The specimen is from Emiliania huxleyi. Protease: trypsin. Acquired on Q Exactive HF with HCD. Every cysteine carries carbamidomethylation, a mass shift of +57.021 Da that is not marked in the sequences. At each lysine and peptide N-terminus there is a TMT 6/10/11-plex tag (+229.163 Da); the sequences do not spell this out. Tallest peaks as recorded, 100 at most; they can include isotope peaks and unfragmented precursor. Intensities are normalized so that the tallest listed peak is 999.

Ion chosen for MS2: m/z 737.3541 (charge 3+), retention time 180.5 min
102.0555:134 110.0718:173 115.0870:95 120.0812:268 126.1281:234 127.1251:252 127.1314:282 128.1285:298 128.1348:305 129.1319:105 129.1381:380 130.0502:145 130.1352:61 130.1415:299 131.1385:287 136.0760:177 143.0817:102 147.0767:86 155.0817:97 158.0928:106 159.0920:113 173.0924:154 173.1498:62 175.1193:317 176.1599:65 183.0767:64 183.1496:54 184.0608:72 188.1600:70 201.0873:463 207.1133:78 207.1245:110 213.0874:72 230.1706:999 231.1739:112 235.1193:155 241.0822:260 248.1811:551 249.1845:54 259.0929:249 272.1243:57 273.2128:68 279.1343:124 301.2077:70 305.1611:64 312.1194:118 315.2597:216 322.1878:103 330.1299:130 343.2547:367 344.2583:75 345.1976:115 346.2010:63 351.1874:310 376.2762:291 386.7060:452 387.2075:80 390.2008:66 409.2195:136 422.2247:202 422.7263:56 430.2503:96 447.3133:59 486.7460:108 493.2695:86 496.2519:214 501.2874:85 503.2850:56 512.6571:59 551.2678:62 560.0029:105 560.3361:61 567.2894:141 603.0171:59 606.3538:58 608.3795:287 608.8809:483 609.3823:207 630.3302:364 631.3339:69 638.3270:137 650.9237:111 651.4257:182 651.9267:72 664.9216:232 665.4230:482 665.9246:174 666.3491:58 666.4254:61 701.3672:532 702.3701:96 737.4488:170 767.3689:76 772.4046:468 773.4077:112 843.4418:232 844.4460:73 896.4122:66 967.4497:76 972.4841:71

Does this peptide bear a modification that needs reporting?
No modification to report.

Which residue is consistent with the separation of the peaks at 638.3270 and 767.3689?
A residue mass of 129.0426, that of glutamate (E), matches the observed gap of 129.0419.

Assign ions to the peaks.
102.0555 imm E
120.0812 imm F
126.1281 tag reporter
127.1251 tag reporter
127.1314 tag reporter
128.1285 tag reporter
128.1348 tag reporter
129.1319 tag reporter
129.1381 tag reporter
130.1352 tag reporter
130.1415 tag reporter
131.1385 tag reporter
158.0928 y1-NH3
175.1193 y1
230.1706 tag ion
231.1739 tag ion+i
272.1243 internal-AEA
273.2128 a1
301.2077 b1
305.1611 y2-NH3
312.1194 internal-EAE-H2O
322.1878 y2
330.1299 internal-EAE
409.2195 y3
430.2503 b2
496.2519 y4
501.2874 b3
567.2894 y5
630.3302 b4
631.3339 b4+i
638.3270 y6
701.3672 b5
702.3701 b5+i
767.3689 y7
772.4046 b6
773.4077 b6+i
843.4418 b7
844.4460 b7+i
896.4122 y8
967.4497 y9
972.4841 b8

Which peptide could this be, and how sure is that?
  AEAEAAAEEAAAEEAASSFR | near certain

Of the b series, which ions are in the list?
b1, b2, b3, b4, b5, b6, b7 and b8.